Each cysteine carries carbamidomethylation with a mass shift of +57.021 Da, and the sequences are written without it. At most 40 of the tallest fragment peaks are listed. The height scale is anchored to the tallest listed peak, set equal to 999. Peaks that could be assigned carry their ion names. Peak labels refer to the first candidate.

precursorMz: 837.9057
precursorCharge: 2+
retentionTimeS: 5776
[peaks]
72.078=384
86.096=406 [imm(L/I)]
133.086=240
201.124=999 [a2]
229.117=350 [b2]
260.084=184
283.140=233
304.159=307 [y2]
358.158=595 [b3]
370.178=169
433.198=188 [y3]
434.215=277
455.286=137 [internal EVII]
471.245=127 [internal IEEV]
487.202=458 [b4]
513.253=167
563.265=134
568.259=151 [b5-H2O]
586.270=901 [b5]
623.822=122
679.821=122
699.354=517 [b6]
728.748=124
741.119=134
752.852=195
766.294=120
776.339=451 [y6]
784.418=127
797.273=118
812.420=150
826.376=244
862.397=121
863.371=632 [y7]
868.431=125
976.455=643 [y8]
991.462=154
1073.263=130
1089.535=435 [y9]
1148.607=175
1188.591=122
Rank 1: DIEEVIISDLDEER, 0.99
PTMs: none
Calculated mass: 1673.7996 Da
Share of listed intensity explained: 64%
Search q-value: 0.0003
Protein's organism: Haloferax mediterranei
Order taken from the database: D1-I2, D9-D11, E13-R14

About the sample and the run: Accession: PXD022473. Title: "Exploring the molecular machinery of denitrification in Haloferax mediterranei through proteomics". Sample organism: Haloferax mediterranei ATCC 33500. The protease used was trypsin. Fragmentation type: CID.